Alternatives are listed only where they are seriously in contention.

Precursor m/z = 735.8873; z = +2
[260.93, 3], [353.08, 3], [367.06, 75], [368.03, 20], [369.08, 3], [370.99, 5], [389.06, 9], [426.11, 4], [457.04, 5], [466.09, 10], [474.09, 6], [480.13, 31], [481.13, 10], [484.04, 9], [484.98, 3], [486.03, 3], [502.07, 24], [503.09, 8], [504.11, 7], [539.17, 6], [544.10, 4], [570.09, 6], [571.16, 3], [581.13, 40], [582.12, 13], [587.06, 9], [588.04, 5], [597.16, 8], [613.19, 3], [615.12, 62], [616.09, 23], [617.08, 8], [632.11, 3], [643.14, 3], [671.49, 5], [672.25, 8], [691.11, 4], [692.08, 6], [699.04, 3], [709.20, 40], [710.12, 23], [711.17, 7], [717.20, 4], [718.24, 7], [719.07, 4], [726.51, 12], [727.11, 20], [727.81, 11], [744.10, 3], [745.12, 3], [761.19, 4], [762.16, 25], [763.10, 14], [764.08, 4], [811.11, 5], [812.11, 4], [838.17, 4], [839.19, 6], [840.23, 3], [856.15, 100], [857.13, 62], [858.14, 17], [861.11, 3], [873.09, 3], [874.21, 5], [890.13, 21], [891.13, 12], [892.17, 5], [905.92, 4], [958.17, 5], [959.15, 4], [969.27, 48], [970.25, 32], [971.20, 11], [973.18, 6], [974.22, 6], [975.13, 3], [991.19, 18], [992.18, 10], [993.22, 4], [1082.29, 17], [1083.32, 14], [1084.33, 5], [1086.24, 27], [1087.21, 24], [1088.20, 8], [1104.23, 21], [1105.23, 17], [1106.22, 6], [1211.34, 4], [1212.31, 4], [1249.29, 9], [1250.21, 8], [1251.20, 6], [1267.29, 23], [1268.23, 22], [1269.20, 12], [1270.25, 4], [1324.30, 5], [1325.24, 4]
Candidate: AGMELLFQTIYGK [99%]
Modifications: none; Share of listed intensity explained: 78%; Cleavages seen: 9 of 12; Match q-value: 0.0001; Neutral mass: 1469.760 Da; Order not shown by the fragments: A1-M3, G12-K13
Assignments:
856.15: y7
367.06: y3
857.13: y7 isotope
615.12: b6
969.27: y8
581.13: y5
709.20: y6
970.25: y8 isotope
480.13: y4
1086.24: b10-H2O
762.16: b7
502.07: b5
1087.21: b10-H2O isotope
710.12: y6 isotope
616.09: b6 isotope
1267.29: b11
1268.23: b11 isotope
890.13: b8
1104.23: b10
368.03: y3 isotope
991.19: b9
1105.23: b10 isotope
1082.29: y9
763.10: b7 isotope
1083.32: y9 isotope
582.12: y5 isotope
891.13: b8 isotope
726.51: prec-H2O++
992.18: b9 isotope
481.13: y4 isotope
587.06: a6
389.06: b4
1249.29: b11-H2O
484.04: b5-H2O
503.09: b5 isotope
597.16: b6-H2O or y10-H2O++
1250.21: b11-H2O isotope
839.19: y7-NH3
692.08: y6-NH3
973.18: b9-H2O
474.09: a5
370.99: b4-H2O
1211.34: y10
838.17: y7-H2O
1212.31: y10 isotope
744.10: b7-H2O
840.23: y7-NH3 isotope
873.09: b8-NH3
484.98: b5-H2O isotope

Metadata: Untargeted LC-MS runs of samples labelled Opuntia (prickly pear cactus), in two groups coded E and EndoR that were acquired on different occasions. Protease for the digest: trypsin. Fragmentation: CID. Expect fragment mass errors of up to 0.5 m/z.